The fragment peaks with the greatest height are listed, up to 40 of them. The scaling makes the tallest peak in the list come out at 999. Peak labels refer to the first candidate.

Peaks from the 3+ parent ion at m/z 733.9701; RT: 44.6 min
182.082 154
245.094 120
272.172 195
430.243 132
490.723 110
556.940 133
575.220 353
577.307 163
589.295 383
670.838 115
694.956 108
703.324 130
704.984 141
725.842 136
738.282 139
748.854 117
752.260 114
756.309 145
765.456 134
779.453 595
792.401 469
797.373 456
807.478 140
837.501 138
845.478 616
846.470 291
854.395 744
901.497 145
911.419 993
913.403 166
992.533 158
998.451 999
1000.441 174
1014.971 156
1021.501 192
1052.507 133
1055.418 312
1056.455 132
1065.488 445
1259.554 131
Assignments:
mz,ion
182.08,y1
490.72,y9-18^2
575.22,b8-18
738.28,b9-18
756.31,b9
797.37,y6
854.40,y7
911.42,y8
998.45,y9
1055.42,b13
1259.55,y12
Putative IDs:
* GGGGSGGYYGQGGM[Oxidation]SGGGWR[Dimethyl]GMY, probability 35%
Neutral mass: 2198.888 Da

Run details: The biological source of the sample is Homo sapiens. The protein sample was treated with trypsin for digestion. Fragmentation technique: HCD.